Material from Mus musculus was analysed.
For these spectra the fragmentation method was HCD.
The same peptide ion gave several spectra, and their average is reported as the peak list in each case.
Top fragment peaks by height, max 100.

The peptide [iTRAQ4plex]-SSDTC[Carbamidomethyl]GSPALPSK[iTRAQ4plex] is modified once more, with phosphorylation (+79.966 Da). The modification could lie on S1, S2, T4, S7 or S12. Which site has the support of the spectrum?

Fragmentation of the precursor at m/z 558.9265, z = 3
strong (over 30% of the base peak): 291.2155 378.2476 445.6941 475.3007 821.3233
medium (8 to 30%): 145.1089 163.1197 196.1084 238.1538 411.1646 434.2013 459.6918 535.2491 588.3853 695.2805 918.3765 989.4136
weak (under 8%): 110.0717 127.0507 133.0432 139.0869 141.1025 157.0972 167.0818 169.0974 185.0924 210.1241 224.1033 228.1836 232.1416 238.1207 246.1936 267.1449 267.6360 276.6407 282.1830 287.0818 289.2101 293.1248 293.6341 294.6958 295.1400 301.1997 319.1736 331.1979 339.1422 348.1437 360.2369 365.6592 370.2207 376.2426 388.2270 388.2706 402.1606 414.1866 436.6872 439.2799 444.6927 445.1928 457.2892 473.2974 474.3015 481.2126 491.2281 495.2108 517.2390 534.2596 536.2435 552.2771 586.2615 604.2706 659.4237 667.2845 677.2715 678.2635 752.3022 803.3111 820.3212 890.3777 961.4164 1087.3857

The signal assigned to b4 at 535.2491, b5 at 695.2805 and b6 at 752.3022 is compatible with S7 and not with T4. b3 at 434.2013, b4 at 535.2491 and b5 at 695.2805 will fit S7 but will not fit S2. Ion(s) y3++ at 238.1538, y2 at 378.2476 and y3 at 475.3007: match for S7, no match for S12. The site is S7, that is, [iTRAQ4plex]-SSDTC[Carbamidomethyl]GS[Phospho]PALPSK[iTRAQ4plex].

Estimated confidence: 0.99
Explained peaks: 475.30: y3 | 378.25: y2 | 821.32: b7-H3PO4 | 291.22: y1 | 238.15: y3++ | 434.20: b3 | 989.41: b9-H3PO4 | 695.28: b5 | 535.25: b4 | 588.39: y4 | 145.11: whole tag | 918.38: b8-H3PO4 | 169.10: int PA | 517.24: b4-H2O | 457.29: y3-H2O | 141.10: int PA-CO | 752.30: b6 | 360.24: y2-H2O | 133.04: C(cam) immonium | 167.08: int PS-H2O | 667.28: a5 | 659.42: y5 | 536.24: b4 isotope | 232.14: b1 | 677.27: b5-H2O | 185.09: int PS | 157.10: int PS-CO | 294.70: y4++ | 282.18: int PAL | 1087.39: b9 | 678.26: b5-H2O isotope | 319.17: b2